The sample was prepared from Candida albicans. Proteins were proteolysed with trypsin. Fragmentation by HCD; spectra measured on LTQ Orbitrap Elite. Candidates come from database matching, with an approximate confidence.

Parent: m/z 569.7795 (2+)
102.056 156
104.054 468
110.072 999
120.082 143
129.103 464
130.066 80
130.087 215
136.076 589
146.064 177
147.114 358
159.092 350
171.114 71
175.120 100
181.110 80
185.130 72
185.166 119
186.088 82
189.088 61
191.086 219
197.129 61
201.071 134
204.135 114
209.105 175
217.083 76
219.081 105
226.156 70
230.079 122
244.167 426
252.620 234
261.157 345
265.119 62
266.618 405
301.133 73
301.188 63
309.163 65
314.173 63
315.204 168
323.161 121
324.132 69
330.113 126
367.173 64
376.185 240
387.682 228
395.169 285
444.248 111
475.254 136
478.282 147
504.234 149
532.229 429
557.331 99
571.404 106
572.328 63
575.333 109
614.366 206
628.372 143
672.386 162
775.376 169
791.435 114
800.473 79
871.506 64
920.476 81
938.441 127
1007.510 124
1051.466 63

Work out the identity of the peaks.
147.114 = y1 +K; 244.167 = y2 +P; 315.204 = y3 +A; 444.248 = y4 +E; 557.331 = y5 +I; 628.372 = y6 +A; 791.435 = y7 +Y; 920.476 = y8 +E; 1007.510 = y9 +S; 219.081 = b2 +MS; 129.103 = y1-H2O; 130.087 = y1-NH3; 226.156 = y2-H2O; 201.071 = b2-H2O; 330.113 = b3-H2O; 191.086 = a2; 314.173 = internal AIE; 102.056 = E immonium; 104.054 = M immonium; 136.076 = Y immonium

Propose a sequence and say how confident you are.
MSEYAIEAPK
Estimated probability: 99%

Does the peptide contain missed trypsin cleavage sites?
None were missed.

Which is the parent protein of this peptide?
Phosphoribosylaminoimidazole carboxylase (ADE2, Q92210), residues 440 to 449.

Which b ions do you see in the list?
b2.